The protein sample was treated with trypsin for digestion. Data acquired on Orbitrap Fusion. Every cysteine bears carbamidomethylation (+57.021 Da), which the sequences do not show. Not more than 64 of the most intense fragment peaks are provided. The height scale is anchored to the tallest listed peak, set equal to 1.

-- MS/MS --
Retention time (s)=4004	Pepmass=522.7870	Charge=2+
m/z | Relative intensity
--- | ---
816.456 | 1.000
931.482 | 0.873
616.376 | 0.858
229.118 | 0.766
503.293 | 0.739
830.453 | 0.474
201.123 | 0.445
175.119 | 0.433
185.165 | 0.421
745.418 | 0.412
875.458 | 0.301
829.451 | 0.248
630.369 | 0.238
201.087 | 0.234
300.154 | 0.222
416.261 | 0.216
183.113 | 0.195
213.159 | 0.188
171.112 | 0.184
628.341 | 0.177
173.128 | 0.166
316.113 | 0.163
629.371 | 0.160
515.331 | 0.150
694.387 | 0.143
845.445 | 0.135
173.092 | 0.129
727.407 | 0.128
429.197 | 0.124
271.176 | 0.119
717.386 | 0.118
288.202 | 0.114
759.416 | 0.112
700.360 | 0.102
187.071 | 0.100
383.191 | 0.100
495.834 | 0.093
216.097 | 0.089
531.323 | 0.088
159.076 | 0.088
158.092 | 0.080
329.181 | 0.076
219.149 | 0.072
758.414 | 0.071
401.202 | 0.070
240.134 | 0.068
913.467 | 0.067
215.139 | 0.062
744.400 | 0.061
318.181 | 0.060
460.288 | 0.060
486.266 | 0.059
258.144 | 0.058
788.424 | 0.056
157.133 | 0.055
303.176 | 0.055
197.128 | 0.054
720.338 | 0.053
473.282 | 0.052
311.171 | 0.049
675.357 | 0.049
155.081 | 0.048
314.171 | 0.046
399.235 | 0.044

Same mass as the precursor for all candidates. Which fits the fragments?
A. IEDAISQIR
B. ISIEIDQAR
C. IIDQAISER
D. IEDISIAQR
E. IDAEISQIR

E, IDAEISQIR. Count the b and y ions that match: 7 for A, 3 for B, 2 for C, 3 for D and 11 for E.

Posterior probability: 99%
Peaks accounted for:
- 158.092: y1-NH3
- 159.076: internal DA-CO
- 173.092: internal AE-CO
- 175.119: y1
- 187.071: internal DA
- 201.087: internal AE
- 201.123: a2
- 216.097: internal SQ
- 229.118: b2
- 271.176: y2-NH3
- 288.202: y2
- 300.154: b3
- 311.171: internal ISQ-H2O
- 314.171: internal AEI
- 316.113: internal DAE
- 329.181: internal ISQ
- 399.235: y3-NH3
- 401.202: a4
- 416.261: y3
- 429.197: b4
- 486.266: y4-NH3
- 503.293: y4
- 616.376: y5
- 727.407: y6-H2O
- 745.418: y6
- 816.456: y7
- 913.467: y8-H2O
- 931.482: y8
Likely also present: LVAEGVNALR [z=2] - b2 213.159, y4 473.282, y6 629.371, y7 758.414, y8 829.451